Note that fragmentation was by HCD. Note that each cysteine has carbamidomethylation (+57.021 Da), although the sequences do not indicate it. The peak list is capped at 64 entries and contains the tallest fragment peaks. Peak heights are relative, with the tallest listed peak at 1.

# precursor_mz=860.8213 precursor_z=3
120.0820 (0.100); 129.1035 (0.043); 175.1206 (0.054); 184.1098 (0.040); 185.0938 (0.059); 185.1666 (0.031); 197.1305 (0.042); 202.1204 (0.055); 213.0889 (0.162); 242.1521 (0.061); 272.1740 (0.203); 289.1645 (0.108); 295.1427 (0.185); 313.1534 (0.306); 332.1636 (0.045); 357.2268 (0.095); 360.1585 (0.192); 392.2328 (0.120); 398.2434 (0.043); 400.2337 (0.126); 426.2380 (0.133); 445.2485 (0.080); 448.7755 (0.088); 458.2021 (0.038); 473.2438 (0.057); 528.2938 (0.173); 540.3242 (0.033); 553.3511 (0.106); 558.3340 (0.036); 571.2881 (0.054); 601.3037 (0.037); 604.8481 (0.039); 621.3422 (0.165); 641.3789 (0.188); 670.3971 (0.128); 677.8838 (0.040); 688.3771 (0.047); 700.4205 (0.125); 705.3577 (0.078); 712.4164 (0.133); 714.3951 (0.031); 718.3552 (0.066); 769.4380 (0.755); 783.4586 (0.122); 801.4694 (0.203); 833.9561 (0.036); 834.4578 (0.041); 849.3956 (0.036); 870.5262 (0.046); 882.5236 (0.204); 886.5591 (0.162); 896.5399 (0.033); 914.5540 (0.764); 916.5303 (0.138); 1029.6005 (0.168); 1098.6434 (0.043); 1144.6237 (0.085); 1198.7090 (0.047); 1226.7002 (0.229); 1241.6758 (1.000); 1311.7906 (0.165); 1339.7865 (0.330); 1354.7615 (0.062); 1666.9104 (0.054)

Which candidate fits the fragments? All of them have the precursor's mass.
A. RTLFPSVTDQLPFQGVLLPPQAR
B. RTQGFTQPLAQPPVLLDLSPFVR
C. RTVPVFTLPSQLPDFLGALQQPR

C
Number of matched b and y ions: 2 for A, 1 for B and 25 for C.

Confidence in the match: near certain, 99%
Marked peaks:
120.0820  imm(F)
175.1206  y1+
185.0938  int. PS
197.1305  int. VP
213.0889  int. PD
242.1521  int. QL
272.1740  y2+
295.1427  int. PSQ-H2O
313.1534  int. PSQ
357.2268  b3+
360.1585  int. PDF
392.2328  b7-H2O++
400.2337  y3+
426.2380  int. LPSQ
445.2485  int. PVFT
448.7755  b8-H2O++
473.2438  int. LPDF
528.2938  y4+
553.3511  b5+
558.3340  int. PVFTL
601.3037  int. PDFLGA
604.8481  b11-H2O++
621.3422  y11++
641.3789  y5+
670.3971  b12++
677.8838  y12++
700.4205  b6+
712.4164  y6+
769.4380  y7+
783.4586  b7-H2O+
801.4694  b7+
833.9561  y15++
834.4578  y15++ 13C
882.5236  y8+
886.5591  a8+
896.5399  b8-H2O+
914.5540  b8+
1029.6005  y9+
1098.6434  b10+
1144.6237  y10+
1198.7090  a11+
1226.7002  b11+
1241.6758  y11+
1311.7906  a12+
1339.7865  b12+
1354.7615  y12+
1666.9104  y15+